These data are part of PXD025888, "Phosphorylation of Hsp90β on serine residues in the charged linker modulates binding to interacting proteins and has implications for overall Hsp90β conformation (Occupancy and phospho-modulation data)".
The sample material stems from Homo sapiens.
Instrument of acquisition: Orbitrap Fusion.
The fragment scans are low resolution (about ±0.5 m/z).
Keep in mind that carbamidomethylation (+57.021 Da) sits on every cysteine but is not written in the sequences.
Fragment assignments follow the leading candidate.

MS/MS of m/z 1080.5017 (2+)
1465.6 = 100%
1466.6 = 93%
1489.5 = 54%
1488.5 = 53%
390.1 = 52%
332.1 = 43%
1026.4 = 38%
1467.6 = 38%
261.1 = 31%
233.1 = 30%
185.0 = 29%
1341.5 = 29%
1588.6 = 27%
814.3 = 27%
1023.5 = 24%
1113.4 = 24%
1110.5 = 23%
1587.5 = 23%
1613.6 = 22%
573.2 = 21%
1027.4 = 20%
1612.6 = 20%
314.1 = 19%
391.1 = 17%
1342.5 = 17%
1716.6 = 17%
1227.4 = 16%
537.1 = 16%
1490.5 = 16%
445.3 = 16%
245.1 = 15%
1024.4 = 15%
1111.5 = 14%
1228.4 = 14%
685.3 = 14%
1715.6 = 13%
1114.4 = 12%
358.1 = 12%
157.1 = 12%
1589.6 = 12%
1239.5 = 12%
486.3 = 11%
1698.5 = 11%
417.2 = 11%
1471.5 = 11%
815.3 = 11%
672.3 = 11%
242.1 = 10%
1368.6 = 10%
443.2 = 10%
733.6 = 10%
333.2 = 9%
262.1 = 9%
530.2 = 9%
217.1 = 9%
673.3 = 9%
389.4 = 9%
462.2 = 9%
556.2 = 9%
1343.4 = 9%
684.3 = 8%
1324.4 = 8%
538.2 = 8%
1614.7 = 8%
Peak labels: 685.3 -> y5+; 814.3 -> y6+; 1026.4 -> y8+; 1113.4 -> y9+; 1227.4 -> y10+; 1341.5 -> y11+; 1488.5 -> y12+; 1587.5 -> y13+; 1715.6 -> y14+; 332.1 -> b3+; 445.3 -> b4+; 573.2 -> b5+; 672.3 -> b6+; 314.1 -> b3-H2O+; 556.2 -> b5-NH3+; 157.1 -> a2+; 417.2 -> a4+; 185.0 -> y1+ or b2+; 815.3 -> y6+ iso1; 1027.4 -> y8+ iso1; 1114.4 -> y9+ iso1; 1228.4 -> y10+ iso1; 1342.5 -> y11+ iso1; 1489.5 -> y12+ iso1; 1588.6 -> y13+ iso1; 1716.6 -> y14+ iso1
Suggested sequence: SPFLQVFNNSPDESSYYR[+10.0083] (confidence 99%)
PTMs: a heavy SILAC label on R18
Chemical formula: C91[13C]6H136N20[15N]4O32
Mass error: +2.5 ppm
Matched intensity: 44%
Bond coverage: 10 of 17
From protein: Protein transport protein Sec23B (SEC23B, Q15437)